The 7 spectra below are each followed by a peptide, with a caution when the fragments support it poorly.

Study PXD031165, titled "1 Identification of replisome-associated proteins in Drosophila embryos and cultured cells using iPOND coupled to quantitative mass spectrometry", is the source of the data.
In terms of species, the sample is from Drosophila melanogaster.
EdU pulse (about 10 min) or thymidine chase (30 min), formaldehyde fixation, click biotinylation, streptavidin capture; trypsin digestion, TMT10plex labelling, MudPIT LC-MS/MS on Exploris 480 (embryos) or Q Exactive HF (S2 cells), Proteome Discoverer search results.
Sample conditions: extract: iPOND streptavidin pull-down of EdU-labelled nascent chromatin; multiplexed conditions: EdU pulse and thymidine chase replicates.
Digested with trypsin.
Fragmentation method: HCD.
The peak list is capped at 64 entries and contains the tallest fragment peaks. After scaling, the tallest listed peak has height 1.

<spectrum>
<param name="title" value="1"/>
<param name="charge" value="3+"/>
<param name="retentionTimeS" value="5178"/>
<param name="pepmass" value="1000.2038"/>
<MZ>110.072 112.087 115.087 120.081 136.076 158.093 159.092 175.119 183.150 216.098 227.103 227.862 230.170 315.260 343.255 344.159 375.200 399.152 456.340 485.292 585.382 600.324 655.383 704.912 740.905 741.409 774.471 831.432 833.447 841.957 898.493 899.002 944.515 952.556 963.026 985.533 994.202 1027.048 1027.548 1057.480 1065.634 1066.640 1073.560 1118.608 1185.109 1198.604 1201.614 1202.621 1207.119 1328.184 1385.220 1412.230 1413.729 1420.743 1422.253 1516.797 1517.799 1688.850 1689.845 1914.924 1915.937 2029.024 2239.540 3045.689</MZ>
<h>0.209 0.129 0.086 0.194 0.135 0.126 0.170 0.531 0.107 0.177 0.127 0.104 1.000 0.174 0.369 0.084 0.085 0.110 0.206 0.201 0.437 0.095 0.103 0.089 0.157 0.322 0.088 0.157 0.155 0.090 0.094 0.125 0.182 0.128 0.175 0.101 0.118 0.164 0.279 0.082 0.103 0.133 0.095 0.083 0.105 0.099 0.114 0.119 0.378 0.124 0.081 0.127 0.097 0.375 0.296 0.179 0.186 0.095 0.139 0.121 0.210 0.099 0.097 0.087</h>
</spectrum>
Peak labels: 175.119 = y(1)+, 375.200 = y(3)+, 831.432 = y(7)+, 944.515 = y(8)+, 1073.560 = y(9)+, 1201.614 = y(10)+, 1516.797 = y(13)+, 1688.850 = y(15)+, 343.255 = b(1)+, 456.340 = b(2)+, 585.382 = b(3)+, 485.292 = b(6)++, 740.905 = b(11)++, 841.957 = b(13)++, 898.493 = b(14)++, 1027.048 = b(16)++, 158.093 = y(1)-NH3+, 952.556 = b(6)-NH3+, 1065.634 = b(7)-NH3+, 833.447 = b(13)-NH3++, 315.260 = a(1)+, 344.159 = internal-SQQ, 399.152 = internal-PEGD, 112.087 = imm(R-NH3), 230.170 = whole tag, 741.409 = b(11)++ M+1, 899.002 = b(14)++ M+1, 1027.548 = b(16)++ M+1, 1066.640 = b(7)-NH3+ M+1, 1202.621 = y(10)+ M+1, 1517.799 = y(13)+ M+1, 1689.845 = y(15)+ M+1
Assignment: [TMT6plex]-ILEPMRLPEGDTTLQEISQQLAER via the M+2 peak [fairly confident, 95%]

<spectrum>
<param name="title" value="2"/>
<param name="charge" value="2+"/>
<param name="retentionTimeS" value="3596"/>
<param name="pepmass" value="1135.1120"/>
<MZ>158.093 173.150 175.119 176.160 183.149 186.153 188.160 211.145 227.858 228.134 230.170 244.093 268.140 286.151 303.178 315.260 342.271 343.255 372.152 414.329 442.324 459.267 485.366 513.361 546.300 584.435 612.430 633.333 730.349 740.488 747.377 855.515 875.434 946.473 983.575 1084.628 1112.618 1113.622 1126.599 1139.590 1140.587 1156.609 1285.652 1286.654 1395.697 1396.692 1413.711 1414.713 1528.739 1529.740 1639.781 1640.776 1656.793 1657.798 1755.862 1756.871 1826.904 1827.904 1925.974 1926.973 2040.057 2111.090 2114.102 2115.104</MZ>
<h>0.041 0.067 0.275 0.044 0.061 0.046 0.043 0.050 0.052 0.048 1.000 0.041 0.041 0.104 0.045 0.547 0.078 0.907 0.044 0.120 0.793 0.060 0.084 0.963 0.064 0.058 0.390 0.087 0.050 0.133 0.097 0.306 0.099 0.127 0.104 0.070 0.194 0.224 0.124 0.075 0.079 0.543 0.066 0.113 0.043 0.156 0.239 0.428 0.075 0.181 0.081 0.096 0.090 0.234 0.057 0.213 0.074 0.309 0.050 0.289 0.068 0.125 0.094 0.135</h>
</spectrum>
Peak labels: 175.119 = y(1)+, 303.178 = y(2)+, 459.267 = y(4)+, 546.300 = y(5)+, 633.333 = y(6)+, 747.377 = y(7)+, 875.434 = y(8)+, 946.473 = y(9)+, 1156.609 = y(11)+, 1285.652 = y(12)+, 1413.711 = y(13)+, 1528.739 = y(14)+, 1656.793 = y(15)+, 1755.862 = y(16)+, 1826.904 = y(17)+, 1925.974 = y(18)+, 343.255 = b(1)+, 442.324 = b(2)+, 513.361 = b(3)+, 612.430 = b(4)+, 740.488 = b(5)+, 855.515 = b(6)+, 983.575 = b(7)+, 1112.618 = b(8)+, 158.093 = y(1)-NH3+, 286.151 = y(2)-NH3+, 730.349 = y(7)-NH3+, 1139.590 = y(11)-NH3+, 1395.697 = y(13)-H2O+, 1396.692 = y(13)-NH3+, 1639.781 = y(15)-NH3+, 315.260 = a(1)+, 414.329 = a(2)+, 485.366 = a(3)+, 584.435 = a(4)+, 1084.628 = a(8)+, 183.149 = internal-PL-CO, 211.145 = internal-PL, 228.134 = internal-VQ, 244.093 = internal-QD, 372.152 = internal-QDQ, 230.170 = whole tag, 1113.622 = b(8)+ M+1, 1140.587 = y(11)-NH3+ M+1, 1286.654 = y(12)+ M+1, 1414.713 = y(13)+ M+1, 1529.740 = y(14)+ M+1, 1640.776 = y(15)-NH3+ M+1, 1657.798 = y(15)+ M+1, 1756.871 = y(16)+ M+1, 1827.904 = y(17)+ M+1, 1926.973 = y(18)+ M+1
Assignment: [TMT6plex]-IVAVQDQEPLAQNSSGVQR via the M+1 peak [confident, 99%]

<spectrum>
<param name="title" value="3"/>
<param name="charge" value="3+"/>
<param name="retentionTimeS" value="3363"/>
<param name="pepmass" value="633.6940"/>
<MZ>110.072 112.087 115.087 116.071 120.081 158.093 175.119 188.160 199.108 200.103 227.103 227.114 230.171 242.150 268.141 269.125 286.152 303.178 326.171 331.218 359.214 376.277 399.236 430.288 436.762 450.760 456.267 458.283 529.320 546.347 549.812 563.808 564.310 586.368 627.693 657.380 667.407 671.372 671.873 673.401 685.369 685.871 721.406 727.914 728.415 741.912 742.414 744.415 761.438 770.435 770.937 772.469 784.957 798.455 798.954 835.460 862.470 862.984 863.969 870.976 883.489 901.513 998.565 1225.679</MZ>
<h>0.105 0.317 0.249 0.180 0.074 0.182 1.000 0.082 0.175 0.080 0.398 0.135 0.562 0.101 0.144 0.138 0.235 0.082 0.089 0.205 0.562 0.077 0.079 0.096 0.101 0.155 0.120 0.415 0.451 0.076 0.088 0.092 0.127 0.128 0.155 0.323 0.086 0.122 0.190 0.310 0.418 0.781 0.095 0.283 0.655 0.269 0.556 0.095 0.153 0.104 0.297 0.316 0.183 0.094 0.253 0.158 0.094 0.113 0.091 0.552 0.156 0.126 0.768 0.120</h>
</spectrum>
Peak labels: 175.119 = y(1)+, 303.178 = y(2)+, 586.368 = y(5)+, 673.401 = y(6)+, 772.469 = y(7)+, 901.513 = y(8)+, 998.565 = y(9)+, 770.435 = y(14)++, 359.214 = b(1)+, 458.283 = b(2)+, 529.320 = b(3)+, 657.380 = b(4)+, 744.415 = b(5)+, 450.760 = b(6)++, 563.808 = b(8)++, 1225.679 = b(9)+, 685.369 = b(11)++, 741.912 = b(12)++, 798.455 = b(13)++, 158.093 = y(1)-NH3+, 286.152 = y(2)-NH3+, 399.236 = y(3)-NH3+, 761.438 = y(14)-H2O++, 883.489 = b(6)-NH3+, 331.218 = a(1)+, 430.288 = a(2)+, 199.108 = internal-PE-CO, 200.103 = internal-AQ, 227.103 = internal-PE, 242.150 = internal-LQ, 326.171 = internal-PEV, 112.087 = imm(R-NH3), 230.171 = whole tag, 564.310 = b(8)++ M+1, 685.871 = b(11)++ M+1, 742.414 = b(12)++ M+1, 770.937 = y(14)++ M+1, 798.954 = b(13)++ M+1
Assignment: [TMT6plex]-EVAQSRPEVSGLLQR via the M+1 peak [confident, 99%]

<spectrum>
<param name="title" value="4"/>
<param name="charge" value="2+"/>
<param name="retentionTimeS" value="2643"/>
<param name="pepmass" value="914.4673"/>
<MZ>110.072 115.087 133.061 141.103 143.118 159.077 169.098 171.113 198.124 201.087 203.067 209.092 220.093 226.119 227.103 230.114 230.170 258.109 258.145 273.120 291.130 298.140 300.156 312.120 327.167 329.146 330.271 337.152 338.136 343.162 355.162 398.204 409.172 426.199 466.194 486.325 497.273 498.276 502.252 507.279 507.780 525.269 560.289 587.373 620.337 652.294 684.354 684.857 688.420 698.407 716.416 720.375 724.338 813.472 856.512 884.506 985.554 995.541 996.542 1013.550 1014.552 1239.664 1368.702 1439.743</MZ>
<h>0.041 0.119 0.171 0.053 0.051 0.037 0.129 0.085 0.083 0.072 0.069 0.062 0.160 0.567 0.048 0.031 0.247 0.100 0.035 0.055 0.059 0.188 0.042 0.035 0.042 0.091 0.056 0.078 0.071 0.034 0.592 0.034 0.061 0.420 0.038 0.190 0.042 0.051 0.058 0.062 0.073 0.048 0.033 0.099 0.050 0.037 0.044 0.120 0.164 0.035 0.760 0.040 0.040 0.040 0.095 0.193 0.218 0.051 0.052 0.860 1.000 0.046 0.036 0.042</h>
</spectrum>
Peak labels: 133.061 = y(1)+, 220.093 = y(2)+, 291.130 = y(3)+, 486.325 = b(2)+, 587.373 = b(3)+, 716.416 = b(4)+, 813.472 = b(5)+, 884.506 = b(6)+, 1013.550 = b(7)+, 507.279 = b(7)++, 684.354 = b(10)++, 203.067 = y(2)-NH3+, 273.120 = y(3)-H2O+, 698.407 = b(4)-H2O+, 995.541 = b(7)-H2O+, 498.276 = b(7)-H2O++, 330.271 = a(1)+, 688.420 = a(4)+, 856.512 = a(6)+, 985.554 = a(7)+, 258.145 = internal-VAS, 298.140 = internal-EPA, 300.156 = internal-EAV, 329.146 = internal-QEA, 337.152 = internal-EPQ-H2O, 355.162 = internal-EPQ, 426.199 = internal-AEPQ, 525.269 = internal-PQEAV, 652.294 = internal-PAEPQE, 230.170 = whole tag, 507.780 = b(7)++ M+1, 996.542 = b(7)-H2O+ M+1, 1014.552 = b(7)+ M+1
Assignment: K[TMT6plex]QTEPAEPQEAVASN [fairly confident, 90%]; [TMT6plex]-KQTEPAEPQEAVASN [doubtful, 10%]
Too few site-determining ions to place the modification firmly.

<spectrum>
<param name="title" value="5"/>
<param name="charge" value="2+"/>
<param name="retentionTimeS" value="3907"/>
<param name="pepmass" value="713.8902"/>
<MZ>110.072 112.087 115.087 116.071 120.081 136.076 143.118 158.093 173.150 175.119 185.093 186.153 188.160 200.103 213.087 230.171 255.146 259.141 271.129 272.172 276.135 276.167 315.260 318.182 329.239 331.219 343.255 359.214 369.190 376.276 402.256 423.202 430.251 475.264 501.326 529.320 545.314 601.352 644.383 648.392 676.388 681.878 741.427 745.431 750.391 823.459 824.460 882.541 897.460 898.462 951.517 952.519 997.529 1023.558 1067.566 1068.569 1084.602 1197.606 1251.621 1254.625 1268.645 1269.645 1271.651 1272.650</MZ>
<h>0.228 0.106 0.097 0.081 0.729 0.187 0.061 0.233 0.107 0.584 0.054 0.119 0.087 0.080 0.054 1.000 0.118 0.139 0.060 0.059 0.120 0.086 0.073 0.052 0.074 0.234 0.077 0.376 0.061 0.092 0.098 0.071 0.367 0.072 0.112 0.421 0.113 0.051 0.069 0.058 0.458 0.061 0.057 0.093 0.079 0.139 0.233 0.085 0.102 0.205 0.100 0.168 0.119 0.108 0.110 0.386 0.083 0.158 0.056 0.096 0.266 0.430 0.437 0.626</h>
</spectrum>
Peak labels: 175.119 = y(1)+, 276.167 = y(2)+, 475.264 = y(4)+, 750.391 = y(6)+, 897.460 = y(7)+, 1067.566 = y(9)+, 359.214 = b(1)+, 430.251 = b(2)+, 529.320 = b(3)+, 676.388 = b(4)+, 823.459 = b(5)+, 951.517 = b(6)+, 158.093 = y(1)-NH3+, 259.141 = y(2)-NH3+, 331.219 = a(1)+, 402.256 = a(2)+, 501.326 = a(3)+, 648.392 = a(4)+, 318.182 = internal-AVF, 423.202 = internal-FFQ, 112.087 = imm(R-NH3), 120.081 = imm(F), 230.171 = whole tag, 824.460 = b(5)+ M+1, 898.462 = y(7)+ M+1, 952.519 = b(6)+ M+1, 1068.569 = y(9)+ M+1
Assignment: [TMT6plex]-EAVFFQAQTR via the M+1 peak [confident, 99%]

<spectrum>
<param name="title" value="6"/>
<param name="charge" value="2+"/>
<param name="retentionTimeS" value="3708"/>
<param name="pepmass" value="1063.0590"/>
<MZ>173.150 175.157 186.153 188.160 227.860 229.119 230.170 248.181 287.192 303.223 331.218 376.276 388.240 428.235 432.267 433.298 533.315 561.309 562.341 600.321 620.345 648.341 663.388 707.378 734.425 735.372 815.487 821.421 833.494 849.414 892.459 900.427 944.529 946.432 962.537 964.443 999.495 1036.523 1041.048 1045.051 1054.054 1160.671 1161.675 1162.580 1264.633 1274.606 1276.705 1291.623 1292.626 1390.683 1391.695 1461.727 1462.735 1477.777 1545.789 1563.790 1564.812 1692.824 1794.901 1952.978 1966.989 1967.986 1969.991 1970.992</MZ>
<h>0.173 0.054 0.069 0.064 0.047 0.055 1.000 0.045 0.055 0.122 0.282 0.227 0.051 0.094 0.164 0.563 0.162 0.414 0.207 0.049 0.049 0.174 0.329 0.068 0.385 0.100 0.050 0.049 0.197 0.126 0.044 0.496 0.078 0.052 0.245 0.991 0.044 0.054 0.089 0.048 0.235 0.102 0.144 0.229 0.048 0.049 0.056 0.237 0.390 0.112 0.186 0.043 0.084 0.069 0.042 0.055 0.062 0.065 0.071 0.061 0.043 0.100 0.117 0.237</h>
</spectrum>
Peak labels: 376.276 = y(1)+, 433.298 = y(2)+, 562.341 = y(3)+, 663.388 = y(4)+, 734.425 = y(5)+, 833.494 = y(6)+, 962.537 = y(7)+, 1160.671 = y(9)+, 331.218 = b(1)+, 432.267 = b(2)+, 561.309 = b(3)+, 648.341 = b(4)+, 735.372 = b(5)+, 849.414 = b(6)+, 964.443 = b(7)+, 1162.580 = b(9)+, 1291.623 = b(10)+, 1390.683 = b(11)+, 1461.727 = b(12)+, 815.487 = y(6)-H2O+, 944.529 = y(7)-H2O+, 1545.789 = y(13)-H2O+, 946.432 = b(7)-H2O+, 1274.606 = b(10)-NH3+, 303.223 = a(1)+, 533.315 = a(3)+, 620.345 = a(4)+, 707.378 = a(5)+, 821.421 = a(6)+, 1054.054 = p-NH3++, 229.119 = internal-VE, 230.170 = whole tag, 1161.675 = y(9)+ M+1, 1292.626 = b(10)+ M+1, 1391.695 = b(11)+ M+1, 1462.735 = b(12)+ M+1
Assignment: [TMT6plex]-TTESSNDVVEVATEGK[TMT6plex] via the M+1 peak [confident, 99%]

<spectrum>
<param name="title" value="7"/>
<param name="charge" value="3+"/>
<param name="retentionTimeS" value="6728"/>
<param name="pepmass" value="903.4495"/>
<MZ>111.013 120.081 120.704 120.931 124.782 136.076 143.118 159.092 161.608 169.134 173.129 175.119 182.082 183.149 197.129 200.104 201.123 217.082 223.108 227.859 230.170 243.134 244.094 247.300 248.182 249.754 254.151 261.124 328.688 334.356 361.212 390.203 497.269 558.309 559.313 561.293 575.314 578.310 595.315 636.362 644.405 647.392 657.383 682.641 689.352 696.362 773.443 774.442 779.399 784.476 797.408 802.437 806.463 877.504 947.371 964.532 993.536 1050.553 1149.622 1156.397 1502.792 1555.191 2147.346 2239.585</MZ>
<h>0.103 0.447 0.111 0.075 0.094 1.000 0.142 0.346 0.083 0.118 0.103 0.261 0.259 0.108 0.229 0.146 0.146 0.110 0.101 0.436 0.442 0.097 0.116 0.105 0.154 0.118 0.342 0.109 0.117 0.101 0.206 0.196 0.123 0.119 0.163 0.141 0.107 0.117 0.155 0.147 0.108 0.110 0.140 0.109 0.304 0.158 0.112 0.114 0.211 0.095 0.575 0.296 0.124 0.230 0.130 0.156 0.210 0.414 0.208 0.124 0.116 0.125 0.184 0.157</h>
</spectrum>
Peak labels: 182.082 = y(1)+, 361.212 = b(1)+, 595.315 = b(3)+, 696.362 = b(4)+, 797.408 = b(5)+, 993.536 = b(7)+, 1050.553 = b(8)+, 1149.622 = b(9)+, 779.399 = b(5)-H2O+, 254.151 = internal-PVG, 136.076 = imm(Y), 159.092 = imm(W), 230.170 = whole tag
Assignment: [TMT6plex]-MYATTPVGVVM[Oxidation]GLAWTAMGGSSLY [tentative, 50%]; [TMT6plex]-MYATTPVGVVMGLAWTAM[Oxidation]GGSSLY [doubtful, 30%]; [TMT6plex]-MYATTPVGVVMGLAW[Oxidation]TAMGGSSLY [doubtful, 10%]
Too few site-determining ions to place the modification firmly.